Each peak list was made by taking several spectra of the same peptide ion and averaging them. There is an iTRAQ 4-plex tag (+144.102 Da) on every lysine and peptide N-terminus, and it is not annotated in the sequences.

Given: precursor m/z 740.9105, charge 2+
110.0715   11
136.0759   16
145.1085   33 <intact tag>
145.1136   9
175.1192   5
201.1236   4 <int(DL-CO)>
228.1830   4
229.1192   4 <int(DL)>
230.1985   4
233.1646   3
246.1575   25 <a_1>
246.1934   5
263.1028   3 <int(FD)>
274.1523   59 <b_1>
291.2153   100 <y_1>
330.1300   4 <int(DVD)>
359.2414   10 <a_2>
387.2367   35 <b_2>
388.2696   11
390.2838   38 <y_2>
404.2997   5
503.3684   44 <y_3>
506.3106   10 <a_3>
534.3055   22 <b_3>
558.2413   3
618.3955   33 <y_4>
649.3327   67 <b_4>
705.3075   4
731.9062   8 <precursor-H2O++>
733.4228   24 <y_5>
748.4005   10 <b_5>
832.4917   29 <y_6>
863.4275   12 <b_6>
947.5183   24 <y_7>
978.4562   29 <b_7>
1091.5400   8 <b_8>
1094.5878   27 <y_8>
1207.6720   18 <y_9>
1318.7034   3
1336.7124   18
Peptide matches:
  EIFDVDDLVK: 99%
Molecular formula: C62[13C]6H109N13[15N]2O21
Calculated mass: 1479.8064 Da
Backbone bonds with an ion: 9 of 9

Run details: Species sampled: Plasmodium falciparum. Method used for fragmentation: HCD.